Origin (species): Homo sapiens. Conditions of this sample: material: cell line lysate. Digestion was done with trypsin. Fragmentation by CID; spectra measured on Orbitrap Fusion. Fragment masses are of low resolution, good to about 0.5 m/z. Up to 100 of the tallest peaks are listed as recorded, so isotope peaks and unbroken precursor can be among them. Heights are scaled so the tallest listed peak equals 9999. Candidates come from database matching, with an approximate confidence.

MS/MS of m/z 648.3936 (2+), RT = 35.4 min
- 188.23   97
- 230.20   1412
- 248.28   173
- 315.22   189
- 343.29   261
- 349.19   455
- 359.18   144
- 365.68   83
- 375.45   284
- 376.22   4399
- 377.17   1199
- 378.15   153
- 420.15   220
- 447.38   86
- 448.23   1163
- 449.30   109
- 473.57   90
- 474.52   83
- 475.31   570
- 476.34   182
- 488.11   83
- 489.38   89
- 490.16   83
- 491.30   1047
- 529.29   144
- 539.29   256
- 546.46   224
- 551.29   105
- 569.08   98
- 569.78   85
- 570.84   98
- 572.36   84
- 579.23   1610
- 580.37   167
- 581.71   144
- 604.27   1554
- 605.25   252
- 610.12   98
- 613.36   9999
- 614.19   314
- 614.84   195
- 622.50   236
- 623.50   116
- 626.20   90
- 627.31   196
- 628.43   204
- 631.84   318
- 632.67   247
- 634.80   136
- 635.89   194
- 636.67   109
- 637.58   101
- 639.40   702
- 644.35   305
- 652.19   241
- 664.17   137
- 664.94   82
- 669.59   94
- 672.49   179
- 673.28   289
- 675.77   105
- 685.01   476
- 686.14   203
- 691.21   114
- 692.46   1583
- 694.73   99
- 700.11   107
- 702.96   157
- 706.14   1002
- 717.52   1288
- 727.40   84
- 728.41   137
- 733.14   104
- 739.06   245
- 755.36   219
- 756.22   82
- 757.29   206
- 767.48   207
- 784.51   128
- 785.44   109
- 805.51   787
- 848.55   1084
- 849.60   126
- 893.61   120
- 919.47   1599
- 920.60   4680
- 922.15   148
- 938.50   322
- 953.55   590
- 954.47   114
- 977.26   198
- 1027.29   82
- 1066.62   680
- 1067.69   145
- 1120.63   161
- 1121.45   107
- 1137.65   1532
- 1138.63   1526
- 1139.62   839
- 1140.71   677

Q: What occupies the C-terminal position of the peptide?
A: Lysine (K)

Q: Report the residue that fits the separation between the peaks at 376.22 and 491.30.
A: Subtraction gives 115.08, which matches the residue mass of aspartate (D) (115.03).

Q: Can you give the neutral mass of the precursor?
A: 1294.773 Da, from (m/z − 1.00728) × 2.

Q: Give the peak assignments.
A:
| m/z | ion |
|---|---|
| 376.22 | y1+ +K(tmt) |
| 491.30 | y2+ +D |
| 604.27 | y3+ +I |
| 717.52 | y4+ +I |
| 848.55 | y5+ +M |
| 919.47 | y6+ +A |
| 448.23 | b2+ +(tmt)-FA |
| 579.23 | b3+ +M |
| 692.46 | b4+ +I |
| 805.51 | b5+ +I |
| 920.60 | b6+ +D |
| 349.19 | a1+ |
| 420.15 | a2+ |
| 639.40 | p-H2O++ |
| 449.30 | b2+ M+1 |
| 580.37 | b3+ M+1 |
| 605.25 | y3+ M+1 |
| 849.60 | y5+ M+1 |

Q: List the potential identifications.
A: (tmt)-FAMIIDK(tmt) (confidence 0.99)

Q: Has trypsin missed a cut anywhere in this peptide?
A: No missed sites.

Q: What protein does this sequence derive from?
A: Poly(rC)-binding protein 1 (PCBP1, Q15365), residues 72 to 78; the same sequence is also encoded elsewhere (other genes: 1).

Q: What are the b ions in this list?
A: b2, b3, b4, b5 and b6.

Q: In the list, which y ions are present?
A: y1, y2, y3, y4, y5 and y6.